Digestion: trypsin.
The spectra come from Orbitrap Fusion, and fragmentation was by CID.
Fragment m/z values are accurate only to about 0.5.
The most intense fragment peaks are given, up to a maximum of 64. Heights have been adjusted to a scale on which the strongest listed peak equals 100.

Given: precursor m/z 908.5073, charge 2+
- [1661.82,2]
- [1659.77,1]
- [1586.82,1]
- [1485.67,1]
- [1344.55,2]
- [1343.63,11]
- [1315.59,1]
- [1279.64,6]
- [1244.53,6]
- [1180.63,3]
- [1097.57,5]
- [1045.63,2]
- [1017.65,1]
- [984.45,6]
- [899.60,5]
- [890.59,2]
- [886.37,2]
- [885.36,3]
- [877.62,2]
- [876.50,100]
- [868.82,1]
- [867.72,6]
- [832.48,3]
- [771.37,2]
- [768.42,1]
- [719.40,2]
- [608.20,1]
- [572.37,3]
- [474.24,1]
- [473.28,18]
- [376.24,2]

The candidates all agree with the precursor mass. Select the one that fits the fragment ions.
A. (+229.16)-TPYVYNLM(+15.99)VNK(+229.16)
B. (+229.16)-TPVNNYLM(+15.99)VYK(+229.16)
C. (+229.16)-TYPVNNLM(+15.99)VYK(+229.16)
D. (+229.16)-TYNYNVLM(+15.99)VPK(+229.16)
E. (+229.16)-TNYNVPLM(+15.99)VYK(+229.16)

D - (+229.16)-TYNYNVLM(+15.99)VPK(+229.16).

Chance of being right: 99%
Annotation: 376.24 [y1 +K(+229.16)], 473.28 [y2 +P], 572.37 [y3 +V], 719.40 [y4 +M(+15.99)], 832.48 [y5 +L], 771.37 [b4], 885.36 [b5 +N], 984.45 [b6 +V], 1097.57 [b7 +L], 1244.53 [b8 +M(+15.99)], 1343.63 [b9 +V], 899.60 [precursor-H2O(2+)], 474.24 [y2 iso1], 886.37 [b5 iso1], 1344.55 [b9 iso1]